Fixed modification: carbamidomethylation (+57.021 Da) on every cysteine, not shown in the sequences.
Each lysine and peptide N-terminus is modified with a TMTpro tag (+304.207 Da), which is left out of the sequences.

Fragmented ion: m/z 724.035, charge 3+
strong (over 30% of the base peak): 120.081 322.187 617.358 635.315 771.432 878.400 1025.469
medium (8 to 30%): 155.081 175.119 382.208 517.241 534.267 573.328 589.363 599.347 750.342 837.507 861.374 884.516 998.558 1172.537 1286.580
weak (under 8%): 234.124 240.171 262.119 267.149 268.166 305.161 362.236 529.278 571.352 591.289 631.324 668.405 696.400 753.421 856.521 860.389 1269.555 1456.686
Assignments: 120.081 [immonium F], 155.081 [GP internal], 175.119 [y1], 234.124 [NF-CO internal], 262.119 [NF internal], 268.166 [PGL internal], 305.161 [y2-NH3], 322.187 [y2], 362.236 [b1], 382.208 [PGLN internal], 517.241 [y4-NH3], 529.278 [PGLNF internal], 534.267 [y4], 589.363 [a4], 599.347 [b4-H2O], 617.358 [b4], 635.315 [y5], 696.400 [b5-H2O], 750.342 [y6], 753.421 [b6-H2O], 771.432 [b6], 856.521 [a7], 860.389 [y7-H2O], 861.374 [y7-NH3], 878.400 [y7], 884.516 [b7], 998.558 [b8], 1025.469 [y8], 1172.537 [y9], 1269.555 [y10-NH3], 1286.580 [y10], 1456.686 [y12]
Peptide: GGPTPGLNFFQDTPDFR 99%
Formula: C93[13C]7H145N23[15N]2O29
Calculated monoisotopic mass: 2169.0816 Da
Matched intensity: 91%
Bond coverage: 13 of 16
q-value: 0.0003
Protein match: Diacylglycerol kinase gamma (Dgkg, P49620)
Location: 467-483

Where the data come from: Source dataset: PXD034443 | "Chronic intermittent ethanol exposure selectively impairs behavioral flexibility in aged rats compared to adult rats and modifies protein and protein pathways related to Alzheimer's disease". Sample origin: Rattus norvegicus. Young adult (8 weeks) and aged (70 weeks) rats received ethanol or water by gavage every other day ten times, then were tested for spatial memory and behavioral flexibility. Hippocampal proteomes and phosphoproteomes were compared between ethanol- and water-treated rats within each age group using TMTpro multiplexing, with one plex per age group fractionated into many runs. Peptides were produced with trypsin as the protease. The spectra were recorded on Q Exactive HF.